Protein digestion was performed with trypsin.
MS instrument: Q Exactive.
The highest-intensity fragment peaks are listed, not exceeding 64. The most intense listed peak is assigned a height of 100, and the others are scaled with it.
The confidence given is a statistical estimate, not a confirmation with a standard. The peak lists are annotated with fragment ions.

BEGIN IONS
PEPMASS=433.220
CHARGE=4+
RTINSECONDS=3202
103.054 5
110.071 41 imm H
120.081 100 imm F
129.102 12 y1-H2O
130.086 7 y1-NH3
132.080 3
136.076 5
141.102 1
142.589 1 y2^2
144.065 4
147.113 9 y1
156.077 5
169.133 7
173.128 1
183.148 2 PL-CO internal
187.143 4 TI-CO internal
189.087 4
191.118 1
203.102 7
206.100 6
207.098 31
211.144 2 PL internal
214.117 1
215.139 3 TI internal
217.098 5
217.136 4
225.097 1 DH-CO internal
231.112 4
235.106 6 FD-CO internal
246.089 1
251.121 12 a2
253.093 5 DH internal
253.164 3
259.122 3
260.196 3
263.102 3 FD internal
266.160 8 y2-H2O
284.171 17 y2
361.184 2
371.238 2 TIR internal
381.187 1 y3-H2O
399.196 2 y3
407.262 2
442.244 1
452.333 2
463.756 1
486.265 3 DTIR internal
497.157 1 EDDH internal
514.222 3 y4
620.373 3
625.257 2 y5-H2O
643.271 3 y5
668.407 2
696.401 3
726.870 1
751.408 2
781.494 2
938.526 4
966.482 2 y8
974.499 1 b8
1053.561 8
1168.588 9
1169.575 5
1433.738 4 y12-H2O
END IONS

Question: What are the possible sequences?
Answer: MFDTIRPLLEDDHK
P(correct): 99%
Lower-ranked matches: n/a

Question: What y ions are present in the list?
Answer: y1, y2, y3, y4, y5 and y8.

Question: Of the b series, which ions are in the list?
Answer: b8.

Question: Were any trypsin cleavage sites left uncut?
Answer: Missed sites: 0.

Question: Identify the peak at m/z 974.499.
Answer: At m/z 974.499: b8, corresponding to the first 8 residues (MFDTIRPL), charge 1+.